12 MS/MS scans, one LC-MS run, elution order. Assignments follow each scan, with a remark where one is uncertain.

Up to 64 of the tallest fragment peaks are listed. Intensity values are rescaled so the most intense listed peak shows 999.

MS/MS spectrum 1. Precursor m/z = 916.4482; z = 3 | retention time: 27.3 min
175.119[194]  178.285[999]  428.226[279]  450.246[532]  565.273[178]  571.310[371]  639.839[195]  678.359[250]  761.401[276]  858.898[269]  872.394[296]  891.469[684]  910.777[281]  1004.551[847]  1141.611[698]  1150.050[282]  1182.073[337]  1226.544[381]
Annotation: 175.119 -> y1 +R; 450.246 -> y3 +FQ; 565.273 -> y4 +D; 678.359 -> y5 +L; 891.469 -> y7 +NV; 1004.551 -> y8 +L; 1141.611 -> y9 +H; 571.310 -> y9 2+; 639.839 -> y10 2+ +H; 761.401 -> y13 2+ +SGV; 428.226 -> b4; 1226.544 -> b11; 872.394 -> b16 2+; 910.777 -> precursor-NH3 3+
Sequence: VRGDYGGYKDDSGVHHLNVLDFQR
Posterior probability: 0.90
Precursor mass error: +0.6 ppm | Matched intensity: 74% | Bond coverage: 10 of 23 | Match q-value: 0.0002 | Order not fixed by the main ion series: V1-D4, Y5-D11, S12-V14, N18-V19, F22-Q23

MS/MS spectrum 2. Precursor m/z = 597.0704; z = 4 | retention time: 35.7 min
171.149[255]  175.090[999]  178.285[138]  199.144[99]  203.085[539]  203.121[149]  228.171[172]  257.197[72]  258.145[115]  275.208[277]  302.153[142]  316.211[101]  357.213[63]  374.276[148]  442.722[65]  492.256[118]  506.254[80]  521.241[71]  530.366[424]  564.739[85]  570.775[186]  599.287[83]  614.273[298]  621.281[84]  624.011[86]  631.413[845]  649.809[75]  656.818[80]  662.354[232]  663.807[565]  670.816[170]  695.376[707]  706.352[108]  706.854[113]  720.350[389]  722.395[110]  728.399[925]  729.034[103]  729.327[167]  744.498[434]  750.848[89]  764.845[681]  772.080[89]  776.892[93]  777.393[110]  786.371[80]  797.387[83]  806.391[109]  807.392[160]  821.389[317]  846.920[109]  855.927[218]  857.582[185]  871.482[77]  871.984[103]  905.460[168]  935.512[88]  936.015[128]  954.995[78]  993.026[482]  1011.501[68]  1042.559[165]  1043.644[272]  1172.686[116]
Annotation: 275.208 -> y2 +KK; 374.276 -> y3 +V; 530.366 -> y5 +GV; 631.413 -> y6 +T; 316.211 -> y6 2+; 744.498 -> y7 +I; 857.582 -> y8 +I; 1043.644 -> y10 +GE; 1172.686 -> y11 +E; 871.482 -> y15 2+; 935.512 -> y16 2+ +Q; 624.011 -> y16 3+; 993.026 -> y17 2+ +D; 662.354 -> y17 3+; 1042.559 -> y18 2+ +V; 695.376 -> y18 3+; 728.399 -> y19 3+ +V; 772.080 -> y20 3+ +M; 203.085 -> b2 +AM; 302.153 -> b3 +V; 764.845 -> b13 2+; 821.389 -> b14 2+ +I; 257.197 -> y2-H2O; 175.090 -> a2; 171.149 -> int. VV-CO; 199.144 -> int. VV; 228.171 -> int. VK; 258.145 -> int. TGV; 357.213 -> int. TGVV; 871.984 -> y15 2+ 13C; 936.015 -> y16 2+ 13C
Sequence: AMVVDQFREHEGEIITGVVKK
Posterior probability: 0.99
Precursor mass error: +0.1 ppm | Matched intensity: 67% | Bond coverage: 14 of 20 | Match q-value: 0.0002 | Order not fixed by the main ion series: F7-H10, G12-E13, G17-V18

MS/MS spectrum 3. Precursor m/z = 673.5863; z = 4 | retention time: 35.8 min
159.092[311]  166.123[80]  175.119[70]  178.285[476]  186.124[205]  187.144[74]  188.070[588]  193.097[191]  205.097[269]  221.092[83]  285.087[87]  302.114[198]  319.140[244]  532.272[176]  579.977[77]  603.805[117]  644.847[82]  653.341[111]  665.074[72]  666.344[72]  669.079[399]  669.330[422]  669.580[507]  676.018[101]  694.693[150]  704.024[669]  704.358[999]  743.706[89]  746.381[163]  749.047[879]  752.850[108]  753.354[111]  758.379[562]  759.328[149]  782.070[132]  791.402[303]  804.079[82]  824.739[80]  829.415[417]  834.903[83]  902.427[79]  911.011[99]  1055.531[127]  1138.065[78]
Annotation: no assignments
Sequence: unassigned

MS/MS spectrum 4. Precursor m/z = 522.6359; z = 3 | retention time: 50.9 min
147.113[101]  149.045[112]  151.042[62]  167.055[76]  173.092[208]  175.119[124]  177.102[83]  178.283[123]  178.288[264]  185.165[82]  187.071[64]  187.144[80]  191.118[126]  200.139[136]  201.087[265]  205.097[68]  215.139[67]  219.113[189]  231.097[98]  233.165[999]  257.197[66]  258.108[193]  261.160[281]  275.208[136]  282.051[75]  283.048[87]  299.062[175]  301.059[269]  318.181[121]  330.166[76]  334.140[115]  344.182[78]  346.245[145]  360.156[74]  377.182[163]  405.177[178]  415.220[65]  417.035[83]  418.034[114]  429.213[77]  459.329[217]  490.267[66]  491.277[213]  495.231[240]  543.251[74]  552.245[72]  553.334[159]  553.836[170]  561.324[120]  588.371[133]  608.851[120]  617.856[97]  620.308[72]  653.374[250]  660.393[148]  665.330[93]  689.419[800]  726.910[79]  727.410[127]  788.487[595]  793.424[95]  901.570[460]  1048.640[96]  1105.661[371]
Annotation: 147.113 -> y1 +K; 275.208 -> y2 +K; 346.245 -> y3 +A; 459.329 -> y4 +I; 588.371 -> y5 +E; 689.419 -> y6 +T; 788.487 -> y7 +V; 901.570 -> y8 +L; 1048.640 -> y9 +F; 1105.661 -> y10 +G; 553.334 -> y10 2+; 617.856 -> y11 2+ +E; 653.374 -> y12 2+ +A; 726.910 -> y13 2+ +F; 261.160 -> b2 +LF; 665.330 -> b6; 257.197 -> y2-H2O; 608.851 -> y11-H2O 2+; 233.165 -> a2; 173.092 -> int. AE-CO; 177.102 -> int. GF-CO; 187.071 -> int. EG; 191.118 -> int. FA-CO; 200.139 -> int. AK; 201.087 -> int. AE; 205.097 -> int. GF; 219.113 -> int. FA; 231.097 -> int. TE; 258.108 -> int. AEG; 318.181 -> int. GFL; 330.166 -> int. VTE; 334.140 -> int. EGF; 344.182 -> int. TEI; 405.177 -> int. FAEG; 415.220 -> int. TEIA; 553.836 -> y10 2+ 13C; 727.410 -> y13 2+ 13C
Sequence: LFAEGFLVTEIAKK
Posterior probability: 0.99
Precursor mass error: -0.4 ppm | Matched intensity: 70% | Bond coverage: 13 of 13 | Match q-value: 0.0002 | Order not fixed by the main ion series: none

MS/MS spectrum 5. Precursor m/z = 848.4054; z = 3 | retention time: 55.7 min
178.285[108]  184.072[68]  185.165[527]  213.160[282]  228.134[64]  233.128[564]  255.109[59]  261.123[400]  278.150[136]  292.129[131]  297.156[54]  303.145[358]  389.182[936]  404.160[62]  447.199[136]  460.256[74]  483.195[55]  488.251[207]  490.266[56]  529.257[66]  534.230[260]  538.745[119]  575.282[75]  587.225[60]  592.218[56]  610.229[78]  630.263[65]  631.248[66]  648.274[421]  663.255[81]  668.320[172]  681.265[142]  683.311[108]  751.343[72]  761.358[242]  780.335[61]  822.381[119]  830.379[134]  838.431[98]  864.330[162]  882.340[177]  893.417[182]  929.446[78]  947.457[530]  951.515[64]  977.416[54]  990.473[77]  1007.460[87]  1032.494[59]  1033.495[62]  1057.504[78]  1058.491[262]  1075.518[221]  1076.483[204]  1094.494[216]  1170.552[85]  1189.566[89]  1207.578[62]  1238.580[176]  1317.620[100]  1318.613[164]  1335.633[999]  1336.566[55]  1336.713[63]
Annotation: 488.251 -> y4; 213.160 -> b2 +LV; 838.431 -> b8; 951.515 -> b9 +I; 185.165 -> a2
Sequence: LVGHNVSMIFQEPQSC[+57.0215]LDPSER
Posterior probability: 0.25

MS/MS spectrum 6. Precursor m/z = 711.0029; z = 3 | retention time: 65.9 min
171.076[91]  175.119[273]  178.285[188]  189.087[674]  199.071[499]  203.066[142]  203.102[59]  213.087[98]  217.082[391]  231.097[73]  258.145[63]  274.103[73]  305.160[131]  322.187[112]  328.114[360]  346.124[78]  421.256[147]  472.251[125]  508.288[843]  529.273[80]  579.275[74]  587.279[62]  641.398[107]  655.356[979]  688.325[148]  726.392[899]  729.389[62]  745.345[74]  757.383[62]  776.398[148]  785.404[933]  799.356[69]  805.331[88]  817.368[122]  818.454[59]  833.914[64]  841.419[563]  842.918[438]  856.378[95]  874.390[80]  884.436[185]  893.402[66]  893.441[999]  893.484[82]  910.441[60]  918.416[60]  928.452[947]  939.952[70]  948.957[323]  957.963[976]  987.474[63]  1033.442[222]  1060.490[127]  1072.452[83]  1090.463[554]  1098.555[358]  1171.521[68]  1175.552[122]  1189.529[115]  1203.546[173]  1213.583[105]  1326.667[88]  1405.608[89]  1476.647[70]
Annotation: 175.119 -> y1 +R; 322.187 -> y2 +F; 421.256 -> y3 +V; 508.288 -> y4 +S; 655.356 -> y5 +F; 726.392 -> y6 +A; 841.419 -> y7 +D; 928.452 -> y8 +S; 1098.555 -> y10 +GL; 1213.583 -> y11 +D; 1326.667 -> y12 +L; 785.404 -> y14 2+ +SR; 842.918 -> y15 2+ +D; 893.441 -> y16 2+ +T; 957.963 -> y17 2+ +E; 217.082 -> b2 +DT; 346.124 -> b3 +E; 805.331 -> b7; 918.416 -> b8 +L; 1033.442 -> b9 +D; 1090.463 -> b10 +G; 1203.546 -> b11 +L; 1405.608 -> b13 +SD; 1476.647 -> b14 +A; 305.160 -> y2-NH3; 910.441 -> y8-H2O; 776.398 -> y14-H2O 2+; 833.914 -> y15-H2O 2+; 884.436 -> y16-H2O 2+; 948.957 -> y17-H2O 2+; 199.071 -> b2-H2O; 328.114 -> b3-H2O; 1072.452 -> b10-H2O; 189.087 -> a2; 1175.552 -> a11; 203.066 -> int. DS; 203.102 -> int. TE-CO; 213.087 -> int. TE-H2O; 231.097 -> int. TE; 258.145 -> int. GLS; 274.103 -> int. SDA; 472.251 -> int. DSRL
Sequence: DTETDSRLDGLSDAFSVFR
Posterior probability: 0.99
Precursor mass error: +0.2 ppm | Matched intensity: 87% | Bond coverage: 16 of 18 | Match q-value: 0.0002 | Order not fixed by the main ion series: D1-T2, S6-R7

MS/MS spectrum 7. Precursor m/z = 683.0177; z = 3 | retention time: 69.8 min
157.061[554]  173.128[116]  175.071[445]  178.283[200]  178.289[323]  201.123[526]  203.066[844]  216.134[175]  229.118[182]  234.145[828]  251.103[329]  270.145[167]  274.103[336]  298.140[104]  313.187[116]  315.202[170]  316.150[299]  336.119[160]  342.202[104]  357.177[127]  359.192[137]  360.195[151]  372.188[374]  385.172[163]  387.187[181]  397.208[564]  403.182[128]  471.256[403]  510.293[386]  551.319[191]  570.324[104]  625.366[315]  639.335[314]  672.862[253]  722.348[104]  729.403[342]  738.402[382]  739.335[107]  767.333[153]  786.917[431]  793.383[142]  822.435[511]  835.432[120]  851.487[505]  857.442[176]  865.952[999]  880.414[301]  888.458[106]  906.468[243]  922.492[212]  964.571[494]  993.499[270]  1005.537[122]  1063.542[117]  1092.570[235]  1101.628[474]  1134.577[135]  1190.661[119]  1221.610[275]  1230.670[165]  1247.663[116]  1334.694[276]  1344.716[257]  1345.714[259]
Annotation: no assignments
Sequence: none found

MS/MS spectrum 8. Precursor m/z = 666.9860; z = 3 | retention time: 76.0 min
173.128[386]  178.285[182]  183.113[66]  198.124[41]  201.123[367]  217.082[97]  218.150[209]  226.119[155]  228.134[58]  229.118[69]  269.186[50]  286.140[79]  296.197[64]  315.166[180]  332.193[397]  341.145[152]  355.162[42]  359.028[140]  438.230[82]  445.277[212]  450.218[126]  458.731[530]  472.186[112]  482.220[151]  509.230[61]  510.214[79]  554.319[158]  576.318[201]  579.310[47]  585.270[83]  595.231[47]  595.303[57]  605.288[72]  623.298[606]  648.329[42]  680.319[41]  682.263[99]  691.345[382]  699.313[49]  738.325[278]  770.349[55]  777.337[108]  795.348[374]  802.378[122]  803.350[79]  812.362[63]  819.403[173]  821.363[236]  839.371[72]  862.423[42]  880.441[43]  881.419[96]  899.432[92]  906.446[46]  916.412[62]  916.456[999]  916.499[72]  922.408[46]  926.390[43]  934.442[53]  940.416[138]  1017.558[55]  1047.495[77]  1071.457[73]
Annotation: no assignments
Sequence: unassigned

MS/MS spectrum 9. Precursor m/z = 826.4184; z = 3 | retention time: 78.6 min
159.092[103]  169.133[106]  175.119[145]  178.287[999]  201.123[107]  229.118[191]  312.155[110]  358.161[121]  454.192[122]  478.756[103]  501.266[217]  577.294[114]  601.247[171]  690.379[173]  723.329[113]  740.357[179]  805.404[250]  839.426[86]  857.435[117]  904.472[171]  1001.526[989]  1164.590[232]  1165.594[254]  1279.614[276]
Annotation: 175.119 -> y1 +R; 577.294 -> y5; 690.379 -> y6 +I; 805.404 -> y7 +D; 904.472 -> y8 +V; 1001.526 -> y9 +P; 501.266 -> y9 2+; 1164.590 -> y10 +Y; 1279.614 -> y11 +D; 857.435 -> b8; 454.192 -> b4-NH3; 740.357 -> b7-H2O; 839.426 -> b8-H2O; 201.123 -> int. IS; 229.118 -> int. DI; 312.155 -> int. PVD; 358.161 -> int. ELD; 1165.594 -> y10 13C
Sequence: QNDISSIVVELDYPVDISEVSR
Posterior probability: 0.90
Precursor mass error: +0.0 ppm | Matched intensity: 71% | Bond coverage: 9 of 21 | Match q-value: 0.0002 | Order not fixed by the main ion series: Q1-V8, V9-L11, S18-S21

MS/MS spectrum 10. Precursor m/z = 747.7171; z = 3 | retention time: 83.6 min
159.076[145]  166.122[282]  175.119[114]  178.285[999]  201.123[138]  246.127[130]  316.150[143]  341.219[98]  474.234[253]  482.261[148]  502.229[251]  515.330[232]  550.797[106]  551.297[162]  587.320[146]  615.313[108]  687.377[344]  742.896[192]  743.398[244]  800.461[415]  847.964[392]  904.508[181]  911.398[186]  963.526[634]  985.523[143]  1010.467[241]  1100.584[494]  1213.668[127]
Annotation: no assignments
Sequence: no peptide assigned

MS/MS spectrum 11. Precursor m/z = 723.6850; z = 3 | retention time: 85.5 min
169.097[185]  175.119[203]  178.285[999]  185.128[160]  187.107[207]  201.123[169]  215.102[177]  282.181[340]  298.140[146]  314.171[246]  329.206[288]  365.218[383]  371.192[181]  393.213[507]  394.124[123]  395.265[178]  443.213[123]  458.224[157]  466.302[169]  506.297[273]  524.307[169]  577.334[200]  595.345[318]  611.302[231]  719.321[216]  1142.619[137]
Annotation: no assignments
Sequence: unidentified

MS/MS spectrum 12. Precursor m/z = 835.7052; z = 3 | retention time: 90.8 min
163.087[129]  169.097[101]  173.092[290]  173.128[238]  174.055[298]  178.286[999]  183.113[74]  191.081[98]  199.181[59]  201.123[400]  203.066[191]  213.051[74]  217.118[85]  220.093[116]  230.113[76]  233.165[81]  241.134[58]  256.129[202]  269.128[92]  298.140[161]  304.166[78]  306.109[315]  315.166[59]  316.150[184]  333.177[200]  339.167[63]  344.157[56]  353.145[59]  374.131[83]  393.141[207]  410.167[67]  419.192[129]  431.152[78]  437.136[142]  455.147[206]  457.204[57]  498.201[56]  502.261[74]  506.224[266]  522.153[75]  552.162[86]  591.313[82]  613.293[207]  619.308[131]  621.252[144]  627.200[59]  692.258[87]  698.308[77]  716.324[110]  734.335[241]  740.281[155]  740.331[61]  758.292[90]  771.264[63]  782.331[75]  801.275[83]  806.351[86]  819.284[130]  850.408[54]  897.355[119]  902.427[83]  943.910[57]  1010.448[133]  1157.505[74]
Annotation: no assignments
Sequence: unknown

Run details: The sample was prepared from Escherichia coli. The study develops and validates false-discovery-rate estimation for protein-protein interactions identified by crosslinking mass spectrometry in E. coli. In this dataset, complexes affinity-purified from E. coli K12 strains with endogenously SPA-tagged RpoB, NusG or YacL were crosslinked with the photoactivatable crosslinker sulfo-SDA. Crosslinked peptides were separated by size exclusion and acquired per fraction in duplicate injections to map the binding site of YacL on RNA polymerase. The sample: run type: fraction series; strain: K12; material: affinity pull-down eluate from cell lysate; genotype: SPA-tagged nusG; treatment: anti-FLAG pull-down, bait NusG; extract: sulfo-SDA crosslinked tryptic peptides, peptide size exclusion fraction; fraction: SEC fraction 08. Digest: trypsin. Measured on Orbitrap Fusion Lumos.